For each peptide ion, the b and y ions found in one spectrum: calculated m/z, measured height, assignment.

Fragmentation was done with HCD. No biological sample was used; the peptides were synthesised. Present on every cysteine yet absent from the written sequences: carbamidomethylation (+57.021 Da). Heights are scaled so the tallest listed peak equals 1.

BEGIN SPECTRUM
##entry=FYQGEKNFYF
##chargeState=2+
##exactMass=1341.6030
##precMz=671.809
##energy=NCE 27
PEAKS
m/z 1195.542 (I 0.050) "y9"
m/z 1177.531 (I 0.180) "b9"
m/z 1032.479 (I 0.210) "y8"
m/z 1014.468 (I 1.000) "b8"
m/z 904.420 (I 0.420) "y7"
m/z 867.400 (I 0.410) "b7"
m/z 847.398 (I 0.050) "y6"
m/z 753.357 (I 0.060) "b6"
m/z 718.356 (I 0.090) "y5"
m/z 625.262 (I 0.080) "b5"
m/z 598.275 (I 0.040) "y9(2+)"
m/z 589.269 (I 0.030) "b9(2+)"
m/z 516.743 (I 0.040) "y8(2+)"
m/z 507.738 (I 0.260) "b8(2+)"
m/z 496.219 (I 0.020) "b4"
m/z 439.198 (I 0.140) "b3"
m/z 434.203 (I 0.040) "b7(2+)"
m/z 329.150 (I 0.380) "y2"
m/z 311.139 (I 0.350) "b2"
m/z 166.086 (I 0.550) "y1"
END SPECTRUM

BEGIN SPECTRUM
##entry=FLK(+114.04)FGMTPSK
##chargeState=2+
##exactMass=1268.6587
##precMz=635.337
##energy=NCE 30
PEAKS
m/z 1123.560 (I 0.040) "b9"
m/z 1122.598 (I 0.060) "y9"
m/z 1009.514 (I 0.730) "y8"
m/z 939.476 (I 0.110) "b7"
m/z 838.428 (I 0.030) "b6"
m/z 767.376 (I 1.000) "y7"
m/z 707.388 (I 0.020) "b5"
m/z 650.366 (I 0.070) "b4"
m/z 620.307 (I 0.460) "y6"
m/z 563.286 (I 0.050) "y5"
m/z 561.802 (I 0.230) "y9(2+)"
m/z 505.260 (I 0.400) "y8(2+)"
m/z 503.298 (I 0.520) "b3"
m/z 432.245 (I 0.180) "y4"
m/z 331.198 (I 0.650) "y3"
m/z 261.160 (I 0.160) "b2"
m/z 234.145 (I 0.100) "y2"
m/z 147.113 (I 0.080) "y1"
END SPECTRUM

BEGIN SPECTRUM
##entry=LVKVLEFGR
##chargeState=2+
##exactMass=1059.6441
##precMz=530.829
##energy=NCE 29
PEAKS
m/z 947.567 (I 0.020) "y8"
m/z 848.499 (I 0.600) "y7"
m/z 720.404 (I 0.780) "y6"
m/z 682.450 (I 0.020) "b6"
m/z 621.336 (I 0.750) "y5"
m/z 553.407 (I 0.040) "b5"
m/z 508.251 (I 0.200) "y4"
m/z 474.287 (I 0.160) "y8(2+)"
m/z 440.323 (I 0.210) "b4"
m/z 424.753 (I 1.000) "y7(2+)"
m/z 379.209 (I 0.130) "y3"
m/z 341.255 (I 0.070) "b3"
m/z 232.140 (I 0.030) "y2"
m/z 213.160 (I 0.130) "b2"
m/z 175.119 (I 0.020) "y1"
END SPECTRUM

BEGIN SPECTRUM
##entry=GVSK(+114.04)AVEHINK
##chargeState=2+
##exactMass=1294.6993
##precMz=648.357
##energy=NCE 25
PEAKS
m/z 1149.601 (I 0.130) "b10"
m/z 1139.617 (I 0.160) "y9"
m/z 1052.585 (I 0.060) "y8"
m/z 1035.558 (I 0.300) "b9"
m/z 922.474 (I 0.110) "b8"
m/z 810.447 (I 0.450) "y7"
m/z 785.415 (I 0.090) "b7"
m/z 739.410 (I 0.220) "y6"
m/z 656.373 (I 0.130) "b6"
m/z 640.341 (I 0.310) "y5"
m/z 619.846 (I 0.170) "y10(2+)"
m/z 575.304 (I 0.070) "b10(2+)"
m/z 570.312 (I 1.000) "y9(2+)"
m/z 557.304 (I 0.120) "b5"
m/z 526.796 (I 0.160) "y8(2+)"
m/z 518.283 (I 0.030) "b9(2+)"
m/z 511.299 (I 0.180) "y4"
m/z 486.267 (I 0.090) "b4"
m/z 374.240 (I 0.110) "y3"
m/z 261.156 (I 0.290) "y2"
m/z 244.129 (I 0.070) "b3"
m/z 157.097 (I 0.050) "b2"
m/z 147.113 (I 0.090) "y1"
END SPECTRUM

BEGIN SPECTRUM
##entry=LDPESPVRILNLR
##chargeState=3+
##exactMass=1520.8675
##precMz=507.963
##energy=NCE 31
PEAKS
m/z 704.899 (I 0.070) "y12(2+)"
m/z 647.385 (I 1.000) "y11(2+)"
m/z 598.859 (I 0.270) "y10(2+)"
m/z 534.338 (I 0.370) "y9(2+)"
m/z 490.822 (I 0.070) "y8(2+)"
m/z 229.118 (I 0.090) "b2"
m/z 175.119 (I 0.020) "y1"
END SPECTRUM

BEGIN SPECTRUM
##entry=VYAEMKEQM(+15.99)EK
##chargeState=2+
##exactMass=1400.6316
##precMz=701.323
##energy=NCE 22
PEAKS
m/z 1255.533 (I 0.090) "b10"
m/z 1139.507 (I 0.360) "y9"
m/z 1068.470 (I 0.220) "y8"
m/z 939.427 (I 0.330) "y7"
m/z 851.397 (I 0.160) "b7"
m/z 808.387 (I 0.380) "y6"
m/z 722.354 (I 0.060) "b6"
m/z 680.292 (I 0.460) "y5"
m/z 651.789 (I 0.590) "y10(2+)"
m/z 594.259 (I 0.130) "b5"
m/z 570.257 (I 1.000) "y9(2+)"
m/z 551.249 (I 0.190) "y4"
m/z 534.739 (I 0.080) "y8(2+)"
m/z 463.219 (I 0.260) "b4"
m/z 334.176 (I 0.240) "b3"
m/z 263.139 (I 0.360) "b2"
m/z 147.113 (I 0.070) "y1"
END SPECTRUM

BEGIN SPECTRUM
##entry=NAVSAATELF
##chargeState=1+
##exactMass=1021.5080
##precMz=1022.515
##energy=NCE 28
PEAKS
m/z 857.436 (I 0.266) "b9"
m/z 837.435 (I 0.021) "y8"
m/z 744.352 (I 0.447) "b8"
m/z 738.367 (I 0.074) "y7"
m/z 651.335 (I 0.053) "y6"
m/z 615.310 (I 0.415) "b7"
m/z 514.262 (I 0.776) "b6"
m/z 443.225 (I 0.372) "b5"
m/z 372.188 (I 0.287) "b4"
m/z 285.156 (I 1.000) "b3"
m/z 279.170 (I 0.170) "y2"
m/z 186.087 (I 0.309) "b2"
m/z 166.086 (I 0.043) "y1"
END SPECTRUM

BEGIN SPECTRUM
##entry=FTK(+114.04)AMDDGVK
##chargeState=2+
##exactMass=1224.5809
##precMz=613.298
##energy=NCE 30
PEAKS
m/z 1078.520 (I 0.100) "y9"
m/z 980.414 (I 0.030) "b8"
m/z 977.472 (I 0.530) "y8"
m/z 923.393 (I 0.020) "b7"
m/z 808.366 (I 0.020) "b6"
m/z 735.334 (I 1.000) "y7"
m/z 693.339 (I 0.030) "b5"
m/z 664.297 (I 0.400) "y6"
m/z 562.298 (I 0.080) "b4"
m/z 539.763 (I 0.560) "y9(2+)"
m/z 533.257 (I 0.160) "y5"
m/z 491.261 (I 0.170) "b3"
m/z 489.240 (I 0.530) "y8(2+)"
m/z 418.230 (I 0.220) "y4"
m/z 303.203 (I 0.230) "y3"
m/z 267.132 (I 0.010) "y5(2+)"
m/z 249.123 (I 0.180) "b2"
m/z 246.181 (I 0.030) "y2"
m/z 147.113 (I 0.210) "y1"
END SPECTRUM

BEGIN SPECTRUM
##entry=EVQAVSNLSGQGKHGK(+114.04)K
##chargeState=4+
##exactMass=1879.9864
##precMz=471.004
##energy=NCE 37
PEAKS
m/z 1040.560 (I 0.190) "y9"
m/z 953.528 (I 0.160) "y8"
m/z 768.448 (I 0.500) "y6"
m/z 711.426 (I 0.130) "y5"
m/z 677.863 (I 0.310) "y12(2+)"
m/z 634.347 (I 0.100) "y11(2+)"
m/z 583.331 (I 0.600) "y4"
m/z 527.282 (I 0.130) "b5"
m/z 520.783 (I 1.000) "y9(2+)"
m/z 477.267 (I 0.420) "y8(2+)"
m/z 448.757 (I 0.160) "y7(2+)"
m/z 446.272 (I 0.400) "y3"
m/z 428.214 (I 0.340) "b4"
m/z 389.251 (I 0.280) "y2"
m/z 384.727 (I 0.100) "y6(2+)"
m/z 357.177 (I 0.330) "b3"
m/z 356.217 (I 0.090) "y5(2+)"
m/z 292.169 (I 0.070) "y4(2+)"
m/z 147.113 (I 0.400) "y1"
END SPECTRUM

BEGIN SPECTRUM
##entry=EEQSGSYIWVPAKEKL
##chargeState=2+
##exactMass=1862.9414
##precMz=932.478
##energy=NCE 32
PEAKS
m/z 1477.805 (I 0.090) "y13"
m/z 1390.773 (I 0.070) "y12"
m/z 1333.751 (I 0.030) "y11"
m/z 1246.719 (I 0.070) "y10"
m/z 1179.532 (I 0.040) "b10"
m/z 1083.656 (I 0.090) "y9"
m/z 1080.463 (I 0.020) "b9"
m/z 970.572 (I 0.180) "y8"
m/z 894.384 (I 0.040) "b8"
m/z 784.493 (I 0.200) "y7"
m/z 781.300 (I 0.030) "b7"
m/z 685.424 (I 1.000) "y6"
m/z 618.237 (I 0.020) "b6"
m/z 588.372 (I 0.050) "y5"
m/z 531.205 (I 0.020) "b5"
m/z 517.334 (I 0.090) "y4"
m/z 474.183 (I 0.010) "b4"
m/z 389.239 (I 0.040) "y3"
m/z 387.151 (I 0.050) "b3"
m/z 260.197 (I 0.070) "y2"
m/z 259.092 (I 0.040) "b2"
END SPECTRUM

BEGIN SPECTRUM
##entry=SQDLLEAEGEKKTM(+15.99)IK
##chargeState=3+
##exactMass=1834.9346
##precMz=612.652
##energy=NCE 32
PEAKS
m/z 1279.656 (I 0.060) "y11"
m/z 1150.614 (I 0.090) "y10"
m/z 1079.577 (I 0.070) "y9"
m/z 950.534 (I 0.130) "y8"
m/z 893.512 (I 0.020) "y7"
m/z 810.929 (I 1.000) "y14(2+)"
m/z 764.470 (I 0.070) "y6"
m/z 753.416 (I 0.310) "y13(2+)"
m/z 696.874 (I 0.640) "y12(2+)"
m/z 640.332 (I 0.490) "y11(2+)"
m/z 636.375 (I 0.080) "y5"
m/z 575.810 (I 0.310) "y10(2+)"
m/z 557.293 (I 0.010) "b5"
m/z 540.292 (I 0.060) "y9(2+)"
m/z 508.280 (I 0.090) "y4"
m/z 475.771 (I 0.080) "y8(2+)"
m/z 444.209 (I 0.060) "b4"
m/z 407.232 (I 0.040) "y3"
m/z 382.739 (I 0.020) "y6(2+)"
m/z 331.125 (I 0.430) "b3"
m/z 260.197 (I 0.050) "y2"
m/z 216.098 (I 0.570) "b2"
m/z 147.113 (I 0.050) "y1"
END SPECTRUM

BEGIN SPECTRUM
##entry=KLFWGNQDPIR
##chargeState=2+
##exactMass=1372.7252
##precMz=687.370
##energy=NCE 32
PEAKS
m/z 1245.637 (I 0.312) "y10"
m/z 1132.553 (I 0.781) "y9"
m/z 989.484 (I 0.281) "b8"
m/z 985.485 (I 0.594) "y8"
m/z 799.406 (I 0.562) "y7"
m/z 742.384 (I 0.062) "y6"
m/z 628.341 (I 0.062) "y5"
m/z 575.334 (I 0.062) "b4"
m/z 500.283 (I 0.062) "y4"
m/z 389.255 (I 0.125) "b3"
m/z 385.256 (I 1.000) "y3"
m/z 242.186 (I 0.094) "b2"
m/z 175.119 (I 0.312) "y1"
END SPECTRUM